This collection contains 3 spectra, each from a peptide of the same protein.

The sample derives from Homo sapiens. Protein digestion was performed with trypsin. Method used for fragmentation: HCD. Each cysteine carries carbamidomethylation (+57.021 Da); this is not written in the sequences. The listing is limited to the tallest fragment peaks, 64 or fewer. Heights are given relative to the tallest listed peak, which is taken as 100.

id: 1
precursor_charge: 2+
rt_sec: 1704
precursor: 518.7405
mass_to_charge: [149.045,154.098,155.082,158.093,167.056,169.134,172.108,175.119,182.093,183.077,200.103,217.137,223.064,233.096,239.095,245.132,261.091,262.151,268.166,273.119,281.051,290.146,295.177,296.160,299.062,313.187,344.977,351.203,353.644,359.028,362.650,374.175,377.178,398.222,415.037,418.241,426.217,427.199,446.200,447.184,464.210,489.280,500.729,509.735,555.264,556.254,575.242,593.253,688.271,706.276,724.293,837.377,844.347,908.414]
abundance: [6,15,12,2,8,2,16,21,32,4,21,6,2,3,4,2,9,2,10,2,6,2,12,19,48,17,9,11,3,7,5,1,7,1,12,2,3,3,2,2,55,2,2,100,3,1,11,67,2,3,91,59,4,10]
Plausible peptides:
- QAIMESSDR	almost certain
Peak identities:
* 175.119 = y1
* 290.146 = y2
* 377.178 = y3
* 464.210 = y4
* 593.253 = y5
* 724.293 = y6
* 362.650 = y6++
* 837.377 = y7
* 908.414 = y8
* 200.103 = b2
* 313.187 = b3
* 158.093 = y1-NH3
* 273.119 = y2-NH3
* 446.200 = y4-H2O
* 447.184 = y4-NH3
* 575.242 = y5-H2O
* 706.276 = y6-H2O
* 353.644 = y6-H2O++
* 182.093 = b2-H2O
* 183.077 = b2-NH3
* 295.177 = b3-H2O
* 296.160 = b3-NH3
* 426.217 = b4-H2O
* 427.199 = b4-NH3
* 555.264 = b5-H2O
* 844.347 = b8-H2O
* 172.108 = a2
* 509.735 = precursor-H2O++
* 217.137 = int IM-CO
* 233.096 = int ME-CO
* 245.132 = int IM
* 261.091 = int ME
* 374.175 = int IME

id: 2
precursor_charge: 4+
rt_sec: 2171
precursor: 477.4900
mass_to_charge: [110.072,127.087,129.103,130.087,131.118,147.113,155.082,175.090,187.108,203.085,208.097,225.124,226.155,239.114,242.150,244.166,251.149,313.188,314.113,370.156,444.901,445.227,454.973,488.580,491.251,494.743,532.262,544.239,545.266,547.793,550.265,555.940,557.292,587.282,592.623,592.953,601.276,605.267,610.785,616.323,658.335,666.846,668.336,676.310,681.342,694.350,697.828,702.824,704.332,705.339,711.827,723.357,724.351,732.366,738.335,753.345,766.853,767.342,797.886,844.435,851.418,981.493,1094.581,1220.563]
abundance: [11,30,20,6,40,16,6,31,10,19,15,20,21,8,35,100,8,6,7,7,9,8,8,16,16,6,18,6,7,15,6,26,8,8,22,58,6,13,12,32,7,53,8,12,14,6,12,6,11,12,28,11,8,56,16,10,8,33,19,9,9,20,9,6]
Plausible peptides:
- LQAMMTHLHMRPSEPK	almost certain
Peak identities:
* 147.113 = y1
* 244.166 = y2
* 187.108 = y3++
* 557.292 = y5
* 844.435 = y7
* 981.493 = y8
* 491.251 = y8++
* 1094.581 = y9
* 547.793 = y9++
* 616.323 = y10++
* 666.846 = y11++
* 444.901 = y11+++
* 732.366 = y12++
* 488.580 = y12+++
* 797.886 = y13++
* 555.940 = y14+++
* 242.150 = b2
* 313.188 = b3
* 676.310 = b6
* 532.262 = b9++
* 129.103 = y1-H2O
* 130.087 = y1-NH3
* 226.155 = y2-H2O
* 658.335 = y11-NH3++
* 723.357 = y12-H2O++
* 225.124 = b2-NH3
* 175.090 = int AM-CO
* 203.085 = int AM
* 239.114 = int TH
* 251.149 = int HL
* 370.156 = int MTH
* 110.072 = imm(H)

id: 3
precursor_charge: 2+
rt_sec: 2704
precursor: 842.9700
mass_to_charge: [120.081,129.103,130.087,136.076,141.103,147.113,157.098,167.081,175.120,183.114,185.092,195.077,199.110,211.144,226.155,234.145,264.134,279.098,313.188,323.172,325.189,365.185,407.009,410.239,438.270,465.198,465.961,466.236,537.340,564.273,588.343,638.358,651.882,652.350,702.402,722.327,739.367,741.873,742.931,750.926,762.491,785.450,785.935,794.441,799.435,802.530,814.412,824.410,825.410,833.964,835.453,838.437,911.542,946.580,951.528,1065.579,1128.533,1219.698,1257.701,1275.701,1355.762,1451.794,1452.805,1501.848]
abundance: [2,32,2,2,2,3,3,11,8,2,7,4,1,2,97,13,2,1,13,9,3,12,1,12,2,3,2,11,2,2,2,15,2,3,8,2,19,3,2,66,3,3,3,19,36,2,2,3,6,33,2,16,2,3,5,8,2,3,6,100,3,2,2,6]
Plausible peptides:
- PSPKPLNLVSSVTMSK	almost certain
Peak identities:
* 147.113 = y1
* 234.145 = y2
* 365.185 = y3
* 466.236 = y4
* 739.367 = y7
* 838.437 = y8
* 951.528 = y9
* 1065.579 = y10
* 1275.701 = y12
* 638.358 = y12++
* 702.402 = y13++
* 750.926 = y14++
* 794.441 = y15++
* 185.092 = b2
* 410.239 = b4
* 946.580 = b9
* 1219.698 = b12
* 1451.794 = b14
* 129.103 = y1-H2O
* 130.087 = y1-NH3
* 722.327 = y7-NH3
* 1257.701 = y12-H2O
* 785.450 = y15-H2O++
* 785.935 = y15-NH3++
* 167.081 = b2-H2O
* 264.134 = b3-H2O
* 651.882 = b13-H2O++
* 157.098 = a2
* 833.964 = precursor-H2O++
* 211.144 = int PL
* 226.155 = int PK
* 313.188 = int SPK
* 325.189 = int PLN
* 438.270 = int PLNL
* 537.340 = int PLNLV
* 1452.805 = b14 isotope

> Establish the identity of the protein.
Forkhead box protein P2 (FOXP2, O15409).

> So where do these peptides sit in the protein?
LQAMMTHLHMRPSEPK (402-417), PSPKPLNLVSSVTMSK (418-433), QAIMESSDR (515-523).

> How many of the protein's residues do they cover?
The covered part amounts to 41 of 715 residues (6%).